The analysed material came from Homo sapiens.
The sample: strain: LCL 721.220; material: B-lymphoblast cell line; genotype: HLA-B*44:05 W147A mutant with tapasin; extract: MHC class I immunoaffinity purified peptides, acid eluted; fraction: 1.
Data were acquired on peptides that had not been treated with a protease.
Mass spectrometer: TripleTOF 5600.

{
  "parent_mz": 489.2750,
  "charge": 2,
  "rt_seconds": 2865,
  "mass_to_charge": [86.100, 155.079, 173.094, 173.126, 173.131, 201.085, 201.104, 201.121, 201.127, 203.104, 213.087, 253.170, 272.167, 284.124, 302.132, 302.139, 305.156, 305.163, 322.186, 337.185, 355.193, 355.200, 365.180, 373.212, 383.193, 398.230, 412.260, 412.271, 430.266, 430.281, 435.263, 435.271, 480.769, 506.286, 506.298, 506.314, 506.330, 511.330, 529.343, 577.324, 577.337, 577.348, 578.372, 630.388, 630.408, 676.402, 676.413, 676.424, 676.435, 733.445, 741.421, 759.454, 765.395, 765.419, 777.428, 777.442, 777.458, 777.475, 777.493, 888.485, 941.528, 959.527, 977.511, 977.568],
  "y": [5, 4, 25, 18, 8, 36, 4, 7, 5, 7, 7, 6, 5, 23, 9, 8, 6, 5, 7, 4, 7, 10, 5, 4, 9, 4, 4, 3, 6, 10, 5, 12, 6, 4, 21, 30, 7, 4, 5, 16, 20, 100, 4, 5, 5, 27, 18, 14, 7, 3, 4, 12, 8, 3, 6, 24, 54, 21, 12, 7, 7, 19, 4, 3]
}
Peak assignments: 322.186: y2, 435.271: y3, 506.314: y4, 577.348: y5, 676.413: y6, 777.458: y7, 201.085: b2, 302.132: b3, 305.163: y2-NH3, 759.454: y7-H2O, 888.485: y8-H2O, 284.124: b3-H2O, 383.193: b4-H2O, 173.094: a2, 480.769: p-NH3^2+, 173.126: internal TV-CO, 201.121: internal TV
Best candidate: AETVAALRF (prob. 0.99)
Molecular formula: C44H72N12O13 | Theoretical neutral mass: 976.5342 Da | Intensity explained: 50% | Bonds covered: 6 of 8 | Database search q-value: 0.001 | From protein: Zinc finger protein 692 (ZNF692, Q9BU19) | Protein positions: 440-448 | Neutral mass: 976.535 Da | Order taken from the database: A1-E2, R8-F9